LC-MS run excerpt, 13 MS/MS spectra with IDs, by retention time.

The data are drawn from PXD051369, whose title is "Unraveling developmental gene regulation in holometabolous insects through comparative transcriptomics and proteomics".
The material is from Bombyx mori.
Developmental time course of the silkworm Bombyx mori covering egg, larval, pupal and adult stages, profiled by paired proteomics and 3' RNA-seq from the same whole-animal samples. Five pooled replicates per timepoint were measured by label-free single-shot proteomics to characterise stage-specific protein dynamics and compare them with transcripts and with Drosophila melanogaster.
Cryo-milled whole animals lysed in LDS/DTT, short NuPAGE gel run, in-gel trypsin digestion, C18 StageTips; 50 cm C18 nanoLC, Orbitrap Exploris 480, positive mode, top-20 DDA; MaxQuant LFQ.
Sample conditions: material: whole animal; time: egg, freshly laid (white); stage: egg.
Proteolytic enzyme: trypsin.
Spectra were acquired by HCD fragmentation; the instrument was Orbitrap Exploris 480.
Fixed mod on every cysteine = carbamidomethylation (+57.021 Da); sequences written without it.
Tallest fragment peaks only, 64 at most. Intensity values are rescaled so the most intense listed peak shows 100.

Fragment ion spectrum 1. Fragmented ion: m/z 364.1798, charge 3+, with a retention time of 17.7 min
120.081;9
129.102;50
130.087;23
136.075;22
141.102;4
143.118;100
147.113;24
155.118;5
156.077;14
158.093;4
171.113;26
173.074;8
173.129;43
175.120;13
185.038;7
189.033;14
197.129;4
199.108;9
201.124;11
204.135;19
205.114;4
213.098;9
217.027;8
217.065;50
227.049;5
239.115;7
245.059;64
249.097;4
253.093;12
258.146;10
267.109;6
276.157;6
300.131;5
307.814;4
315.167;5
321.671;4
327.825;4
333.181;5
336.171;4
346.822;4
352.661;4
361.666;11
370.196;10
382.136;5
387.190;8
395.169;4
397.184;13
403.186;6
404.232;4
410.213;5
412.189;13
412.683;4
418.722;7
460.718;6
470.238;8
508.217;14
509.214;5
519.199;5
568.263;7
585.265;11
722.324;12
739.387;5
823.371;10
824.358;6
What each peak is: 129.102 y1-H2O; 130.087 y1-NH3; 143.118 a2; 147.113 y1; 171.113 b2; 204.135 y2; 315.167 y3-H2O; 333.181 y3; 336.171 internal-PTH; 352.661 y6-H2O++; 361.666 y6++; 382.136 internal-DHE; 403.186 y7-H2O++; 412.189 y7++; 460.718 y8++; 470.238 y4; 519.199 internal-HDHE; 585.265 y5; 722.324 y6; 823.371 y7
Putative peptide: GLPTHDHEGK, probability 0.99
Precursor mass error: -2.5 ppm
Neutral mass: 1089.518 Da
Residues the ladder does not order: G1-L2

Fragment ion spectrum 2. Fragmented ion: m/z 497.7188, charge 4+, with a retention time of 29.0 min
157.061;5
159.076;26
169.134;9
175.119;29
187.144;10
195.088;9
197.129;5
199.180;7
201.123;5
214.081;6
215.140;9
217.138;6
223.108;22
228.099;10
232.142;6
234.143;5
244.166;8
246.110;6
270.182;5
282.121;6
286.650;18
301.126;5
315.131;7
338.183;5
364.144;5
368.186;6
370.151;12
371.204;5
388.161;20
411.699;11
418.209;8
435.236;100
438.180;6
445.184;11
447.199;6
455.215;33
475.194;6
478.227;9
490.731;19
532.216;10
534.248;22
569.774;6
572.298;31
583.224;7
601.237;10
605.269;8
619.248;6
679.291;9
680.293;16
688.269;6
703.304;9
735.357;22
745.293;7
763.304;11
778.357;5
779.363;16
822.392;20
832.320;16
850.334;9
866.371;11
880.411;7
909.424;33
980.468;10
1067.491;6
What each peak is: 159.076 internal-SA; 175.119 y1; 195.088 internal-HG; 223.108 a2; 228.099 internal-SAS-H2O; 246.110 internal-SAS; 282.121 internal-HGS; 286.650 y4++; 301.126 b6-H2O++; 338.183 y2; 368.186 y5++; 370.151 b3-H2O; 388.161 b3; 411.699 y6++; 418.209 y3-NH3; 435.236 y3; 445.184 b4; 455.215 y7++; 475.194 internal-SSYH; 490.731 y8++; 532.216 b5; 534.248 y9++; 569.774 y10++; 572.298 y4; 601.237 b6-H2O; 619.248 b6; 688.269 b7-H2O; 735.357 y5; 745.293 b8-H2O; 763.304 b8; 822.392 y6; 832.320 b9-H2O; 850.334 b9; 909.424 y7; 980.468 y8; 1067.491 y9
Putative peptide: SYHGSSSGSASASSYHPYR, probability 0.99
Precursor mass error: +0.2 ppm
Neutral mass: 1986.846 Da
Residues the ladder does not order: S1-H3, S7-G8

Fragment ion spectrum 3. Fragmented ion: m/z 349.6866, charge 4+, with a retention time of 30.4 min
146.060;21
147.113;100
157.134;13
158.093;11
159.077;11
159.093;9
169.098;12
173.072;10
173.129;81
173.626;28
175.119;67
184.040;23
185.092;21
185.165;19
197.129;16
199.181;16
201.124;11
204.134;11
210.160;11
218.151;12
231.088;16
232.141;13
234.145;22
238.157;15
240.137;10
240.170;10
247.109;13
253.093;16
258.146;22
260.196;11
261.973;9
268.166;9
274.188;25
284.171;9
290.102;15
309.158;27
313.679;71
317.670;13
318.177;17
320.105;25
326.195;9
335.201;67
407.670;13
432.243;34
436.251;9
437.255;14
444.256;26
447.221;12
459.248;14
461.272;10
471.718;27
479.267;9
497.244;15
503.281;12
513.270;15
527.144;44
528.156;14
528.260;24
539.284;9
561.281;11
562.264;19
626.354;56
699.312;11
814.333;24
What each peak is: 147.113 y1; 204.134 y2; 318.177 y3; 407.670 y7++; 471.718 y8++; 528.260 y9++; 699.312 y6; 814.333 y7
Putative peptide: VGALLKDHEDNGK, probability 0.99
Precursor mass error: +1.4 ppm
Protein match: DJ-1/PfpI domain-containing protein (100422789, A0A8R2GA95)
Neutral mass: 1394.717 Da
Residues the ladder does not order: V1-L4, H8-D10

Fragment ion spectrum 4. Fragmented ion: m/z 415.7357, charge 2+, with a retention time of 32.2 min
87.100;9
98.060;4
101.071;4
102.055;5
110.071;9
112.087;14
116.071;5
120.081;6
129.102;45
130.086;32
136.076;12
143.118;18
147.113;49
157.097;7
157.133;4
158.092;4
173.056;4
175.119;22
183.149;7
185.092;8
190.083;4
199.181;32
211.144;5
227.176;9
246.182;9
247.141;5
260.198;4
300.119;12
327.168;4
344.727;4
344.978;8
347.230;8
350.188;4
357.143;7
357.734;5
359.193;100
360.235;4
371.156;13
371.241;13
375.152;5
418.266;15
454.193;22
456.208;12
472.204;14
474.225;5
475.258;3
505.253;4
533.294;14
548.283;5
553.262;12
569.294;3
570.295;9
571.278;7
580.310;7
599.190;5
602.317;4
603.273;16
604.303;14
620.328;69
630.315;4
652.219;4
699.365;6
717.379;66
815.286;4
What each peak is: 129.102 y1-H2O; 130.086 y1-NH3; 147.113 y1; 157.097 internal-PS-CO; 183.149 a2; 185.092 internal-PS; 211.144 b2; 246.182 y2; 300.119 internal-PSD; 347.230 y3; 350.188 y7-H2O++; 359.193 y7++; 371.156 internal-PSDA; 375.152 internal-SDAT; 418.266 y4; 472.204 internal-PSDAT; 533.294 y5; 602.317 y6-H2O; 620.328 y6; 699.365 y7-H2O; 717.379 y7
Putative peptide: IPSDATVK, probability 0.99
Precursor mass error: +2.8 ppm
Neutral mass: 829.457 Da
Residues the ladder does not order: none

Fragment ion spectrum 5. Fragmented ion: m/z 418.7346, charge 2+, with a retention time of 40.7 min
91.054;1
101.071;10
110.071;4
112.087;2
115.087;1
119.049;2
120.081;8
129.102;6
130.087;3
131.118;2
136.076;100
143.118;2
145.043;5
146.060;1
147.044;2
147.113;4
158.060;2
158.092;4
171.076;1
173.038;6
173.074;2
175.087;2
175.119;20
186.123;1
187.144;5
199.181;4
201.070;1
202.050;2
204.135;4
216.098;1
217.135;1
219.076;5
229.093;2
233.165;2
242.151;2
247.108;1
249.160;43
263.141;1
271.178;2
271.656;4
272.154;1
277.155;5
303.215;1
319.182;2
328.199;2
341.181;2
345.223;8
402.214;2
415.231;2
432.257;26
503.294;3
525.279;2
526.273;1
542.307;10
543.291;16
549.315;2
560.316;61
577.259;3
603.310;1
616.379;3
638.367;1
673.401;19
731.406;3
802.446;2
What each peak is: 101.071 imm. Q; 112.087 imm. R-NH3; 136.076 imm. Y; 158.092 y1-NH3; 175.119 y1; 216.098 internal-QS; 242.151 internal-LQ; 249.160 a2; 271.178 y2-NH3; 271.656 y5-H2O++; 277.155 b2; 328.199 y3-NH3; 345.223 y3; 415.231 y4-NH3; 432.257 y4; 542.307 y5-H2O; 543.291 y5-NH3; 560.316 y5; 673.401 y6
Putative peptide: YLQSGLR, probability 0.99
Precursor mass error: -0.7 ppm
Neutral mass: 835.455 Da
Residues the ladder does not order: G5-L6

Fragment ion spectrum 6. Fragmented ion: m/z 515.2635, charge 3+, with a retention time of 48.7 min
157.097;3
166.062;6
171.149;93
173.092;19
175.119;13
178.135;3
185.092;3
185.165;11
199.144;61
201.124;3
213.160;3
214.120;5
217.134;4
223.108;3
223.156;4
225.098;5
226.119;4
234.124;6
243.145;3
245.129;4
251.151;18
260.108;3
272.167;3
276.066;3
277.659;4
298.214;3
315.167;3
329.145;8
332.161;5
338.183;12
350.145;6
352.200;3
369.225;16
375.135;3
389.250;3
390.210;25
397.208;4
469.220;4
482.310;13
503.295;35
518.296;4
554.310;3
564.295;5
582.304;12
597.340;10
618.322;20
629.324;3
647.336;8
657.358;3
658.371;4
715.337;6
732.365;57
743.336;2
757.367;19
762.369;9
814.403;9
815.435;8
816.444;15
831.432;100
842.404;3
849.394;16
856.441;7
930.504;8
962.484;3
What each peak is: 223.156 a2; 251.151 b2; 315.167 y5-H2O++; 338.183 b3; 389.250 y3; 518.296 y4; 554.310 a5; 564.295 b5-H2O; 582.304 b5; 629.324 y5-H2O; 647.336 y5; 762.369 y6; 849.394 y7; 962.484 y8
Putative peptide: LHSPFLSDEENKK, probability 0.90
Precursor mass error: +0.5 ppm
Neutral mass: 1542.769 Da
Residues the ladder does not order: L1-H2, P4-F5, N11-K13
Probably mixed in: VVVNDLGSAR, 2+, precursor 515.29. Ions: 175.119 y1; 199.144 b2; 298.214 b3; 390.210 y4; 503.295 y5; 618.322 y6; 732.365 y7; 831.432 y8; 930.504 y9

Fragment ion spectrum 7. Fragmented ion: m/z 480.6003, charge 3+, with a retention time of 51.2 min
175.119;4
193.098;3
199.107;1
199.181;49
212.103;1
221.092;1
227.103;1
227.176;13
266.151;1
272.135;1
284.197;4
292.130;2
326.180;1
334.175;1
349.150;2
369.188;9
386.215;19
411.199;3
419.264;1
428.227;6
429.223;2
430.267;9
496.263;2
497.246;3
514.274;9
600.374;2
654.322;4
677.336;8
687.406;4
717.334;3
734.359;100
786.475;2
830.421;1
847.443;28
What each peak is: 411.199 b4-NH3; 428.227 b4; 430.267 y4; 600.374 y6; 654.322 b6; 687.406 y7; 786.475 y8
Putative peptide: KGQNPEVSGIPSVK, probability 0.90
Precursor mass error: +0.7 ppm
Neutral mass: 1438.779 Da
Residues the ladder does not order: K1-N4, P5-E6, G9-I10, P11-K14

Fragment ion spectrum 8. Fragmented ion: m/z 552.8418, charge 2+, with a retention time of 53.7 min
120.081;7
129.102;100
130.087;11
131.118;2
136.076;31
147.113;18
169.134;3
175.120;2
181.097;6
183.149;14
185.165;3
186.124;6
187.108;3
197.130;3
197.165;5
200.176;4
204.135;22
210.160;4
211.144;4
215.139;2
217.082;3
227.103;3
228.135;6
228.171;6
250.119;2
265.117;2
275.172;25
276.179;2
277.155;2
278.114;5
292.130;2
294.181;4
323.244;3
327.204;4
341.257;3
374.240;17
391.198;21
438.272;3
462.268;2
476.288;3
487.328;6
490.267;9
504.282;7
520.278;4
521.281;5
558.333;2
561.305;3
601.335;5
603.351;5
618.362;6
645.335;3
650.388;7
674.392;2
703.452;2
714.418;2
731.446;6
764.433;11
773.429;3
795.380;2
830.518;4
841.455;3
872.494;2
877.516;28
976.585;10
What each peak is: 129.102 y1-H2O; 130.087 y1-NH3; 136.076 imm. Y; 147.113 y1; 186.124 y2-H2O; 187.108 y2-NH3; 200.176 a2; 204.135 y2; 210.160 b2-H2O; 211.144 b2-NH3; 228.135 internal-LN; 228.171 b2; 250.119 internal-NY-CO; 275.172 y3; 277.155 internal-YI; 278.114 internal-NY; 323.244 b3-H2O; 327.204 internal-VLN; 341.257 b3; 374.240 y4; 391.198 internal-LNY; 438.272 b4-NH3; 487.328 y5; 490.267 internal-VLNY; 504.282 internal-LNYI; 601.335 b5-NH3; 618.362 b5; 650.388 y6; 703.452 a6; 714.418 b6-NH3; 731.446 b6; 764.433 y7; 830.518 b7; 877.516 y8; 976.585 y9
Putative peptide: KVLNYIVAGK, probability 0.99
Precursor mass error: -1.1 ppm
Protein match: Mitochondrial aldehyde dehydrogenase (692889, Q2F5Y9)
Neutral mass: 1103.669 Da
Residues the ladder does not order: none

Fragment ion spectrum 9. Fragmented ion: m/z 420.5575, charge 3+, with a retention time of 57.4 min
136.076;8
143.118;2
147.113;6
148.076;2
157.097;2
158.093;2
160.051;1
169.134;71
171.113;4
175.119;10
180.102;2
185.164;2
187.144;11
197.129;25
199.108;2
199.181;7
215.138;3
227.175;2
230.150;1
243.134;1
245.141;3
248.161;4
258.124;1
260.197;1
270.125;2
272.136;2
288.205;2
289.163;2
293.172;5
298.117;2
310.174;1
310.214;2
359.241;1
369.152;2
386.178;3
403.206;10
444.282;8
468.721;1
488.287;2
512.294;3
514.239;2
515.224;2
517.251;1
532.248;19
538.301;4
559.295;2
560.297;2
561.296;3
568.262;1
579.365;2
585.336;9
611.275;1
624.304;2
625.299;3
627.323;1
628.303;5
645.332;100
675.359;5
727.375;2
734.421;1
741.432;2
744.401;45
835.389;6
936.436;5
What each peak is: 136.076 imm. Y; 158.093 y1-NH3; 175.119 y1; 199.181 a2; 227.175 b2; 288.205 y2; 468.721 y7++; 512.294 y4; 517.251 y8++; 675.359 y5; 936.436 y7
Putative peptide: LLPTCYSHIR, probability 0.90
Precursor mass error: +1.1 ppm
Neutral mass: 1258.651 Da
Residues the ladder does not order: T4-C5, S7-H8

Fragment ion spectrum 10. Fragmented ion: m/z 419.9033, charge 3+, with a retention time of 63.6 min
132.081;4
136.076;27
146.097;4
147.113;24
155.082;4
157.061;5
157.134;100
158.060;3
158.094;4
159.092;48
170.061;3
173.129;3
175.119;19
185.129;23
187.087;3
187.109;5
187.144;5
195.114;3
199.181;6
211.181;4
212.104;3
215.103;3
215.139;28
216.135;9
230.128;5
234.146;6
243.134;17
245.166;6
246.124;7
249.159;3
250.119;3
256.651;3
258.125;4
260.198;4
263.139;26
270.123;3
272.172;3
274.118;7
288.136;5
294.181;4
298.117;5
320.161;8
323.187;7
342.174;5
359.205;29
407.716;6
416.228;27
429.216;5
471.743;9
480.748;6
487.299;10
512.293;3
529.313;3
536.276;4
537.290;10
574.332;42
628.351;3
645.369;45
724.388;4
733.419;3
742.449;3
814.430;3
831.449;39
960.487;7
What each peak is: 157.134 a2; 158.094 y1-NH3; 159.092 imm. W; 175.119 y1; 185.129 b2; 215.139 internal-LE-CO; 216.135 internal-SK; 230.128 internal-WA-CO; 243.134 internal-LE; 258.125 internal-WA; 323.187 y6++; 342.174 y3-NH3; 359.205 y3; 407.716 y7-NH3++; 416.228 y7++; 429.216 internal-LEW; 471.743 y8-H2O++; 480.748 y8++; 487.299 y4; 537.290 y9++; 574.332 y5; 645.369 y6; 831.449 y7; 960.487 y8
Putative peptide: AILEWASKPSR, probability 0.99
Precursor mass error: +0.3 ppm
Protein match: Eukaryotic translation initiation factor 5 (733088, Q0ZB74)
Neutral mass: 1256.688 Da
Residues the ladder does not order: A1-I2, P9-S10

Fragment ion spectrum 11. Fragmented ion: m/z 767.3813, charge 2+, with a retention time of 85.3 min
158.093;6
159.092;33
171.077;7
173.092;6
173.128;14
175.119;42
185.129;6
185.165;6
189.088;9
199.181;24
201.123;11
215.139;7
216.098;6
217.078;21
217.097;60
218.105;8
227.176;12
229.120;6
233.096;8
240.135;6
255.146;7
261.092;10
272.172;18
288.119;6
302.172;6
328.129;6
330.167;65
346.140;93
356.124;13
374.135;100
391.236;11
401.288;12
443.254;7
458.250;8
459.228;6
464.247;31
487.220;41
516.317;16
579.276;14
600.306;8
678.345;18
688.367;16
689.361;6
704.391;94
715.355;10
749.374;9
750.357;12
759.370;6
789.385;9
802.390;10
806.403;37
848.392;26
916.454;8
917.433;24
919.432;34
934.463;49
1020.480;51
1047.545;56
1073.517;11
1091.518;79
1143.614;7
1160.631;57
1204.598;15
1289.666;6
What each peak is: 158.093 y1-NH3; 175.119 y1; 189.088 a2; 302.172 a3; 330.167 b3; 401.288 y3; 443.254 b4; 516.317 y4; 688.367 y6; 848.392 y7; 919.432 y8; 1020.480 y9; 1073.517 y10-H2O; 1091.518 y10; 1204.598 y11
Putative peptide: TDLIATACGDDIIR, probability 0.99
Precursor mass error: -1.6 ppm
Protein match: Probable cytosolic iron-sulfur protein assembly protein Ciao1 (767622, A0A8R2ASF1)
Neutral mass: 1532.748 Da
Residues the ladder does not order: T1-L3, G9-D10

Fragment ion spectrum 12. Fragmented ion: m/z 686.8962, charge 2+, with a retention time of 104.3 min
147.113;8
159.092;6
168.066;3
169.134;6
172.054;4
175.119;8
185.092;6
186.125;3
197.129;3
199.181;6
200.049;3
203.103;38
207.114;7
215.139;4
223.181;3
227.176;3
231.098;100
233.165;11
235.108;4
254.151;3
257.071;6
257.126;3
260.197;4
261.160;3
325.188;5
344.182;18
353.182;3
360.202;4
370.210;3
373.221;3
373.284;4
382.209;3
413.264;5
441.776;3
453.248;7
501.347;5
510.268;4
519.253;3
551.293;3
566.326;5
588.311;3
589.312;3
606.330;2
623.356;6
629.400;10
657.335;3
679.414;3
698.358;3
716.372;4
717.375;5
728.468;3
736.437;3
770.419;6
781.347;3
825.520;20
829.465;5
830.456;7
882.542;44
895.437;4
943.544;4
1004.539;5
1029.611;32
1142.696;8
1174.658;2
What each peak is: 147.113 y1; 169.134 internal-PV-CO; 197.129 internal-PV; 199.181 internal-IL-CO; 203.103 a2; 227.176 internal-IL; 231.098 b2; 233.165 internal-IF-CO; 254.151 internal-GPV; 257.126 internal-QQ; 260.197 y2; 261.160 internal-IF; 325.188 internal-PVQ; 344.182 b3; 370.210 internal-QQI; 373.284 y3; 382.209 internal-GPVQ; 413.264 y7++; 441.776 y8++; 453.248 internal-PVQQ; 566.326 internal-PVQQI; 629.400 y5; 679.414 internal-PVQQIL; 728.468 y6; 825.520 y7; 882.542 y8; 1029.611 y9; 1142.696 y10
Putative peptide: TEIFGPVQQILK, probability 0.99
Precursor mass error: +1.2 ppm
Protein match: Mitochondrial aldehyde dehydrogenase (733015, Q1HPM7)
Neutral mass: 1371.778 Da
Residues the ladder does not order: T1-E2

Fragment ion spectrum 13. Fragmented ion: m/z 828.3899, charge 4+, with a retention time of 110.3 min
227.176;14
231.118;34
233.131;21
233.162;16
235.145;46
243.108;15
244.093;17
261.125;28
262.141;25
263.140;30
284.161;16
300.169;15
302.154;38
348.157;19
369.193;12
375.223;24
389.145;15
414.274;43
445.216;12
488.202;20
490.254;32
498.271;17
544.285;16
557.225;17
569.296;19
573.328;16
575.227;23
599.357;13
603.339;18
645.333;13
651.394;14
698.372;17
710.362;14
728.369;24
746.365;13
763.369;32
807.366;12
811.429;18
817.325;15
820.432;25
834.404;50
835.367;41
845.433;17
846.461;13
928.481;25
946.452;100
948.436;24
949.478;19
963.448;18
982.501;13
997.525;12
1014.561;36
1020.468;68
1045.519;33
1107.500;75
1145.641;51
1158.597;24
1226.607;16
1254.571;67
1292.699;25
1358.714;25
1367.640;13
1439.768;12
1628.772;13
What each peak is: 231.118 b2; 262.141 y2; 302.154 b3; 348.157 internal-SPY; 375.223 y3; 445.216 internal-MALE; 488.202 internal-PTSSD; 490.254 y4; 544.285 b5; 603.339 y5; 645.333 b6; 728.369 b7-H2O; 746.365 b7; 763.369 y6; 834.404 y7; 845.433 b8; 928.481 b9-H2O; 963.448 y8; 1020.468 y9; 1107.500 y10; 1254.571 y11; 1367.640 y12
Putative peptide: VMALETTVTYPTSSDSPYIFSGEACLDLDK, probability 0.99
Precursor mass error: -0.1 ppm
Neutral mass: 3309.530 Da
Residues the ladder does not order: V1-M2, L4-E5, T9-Y18, D29-K30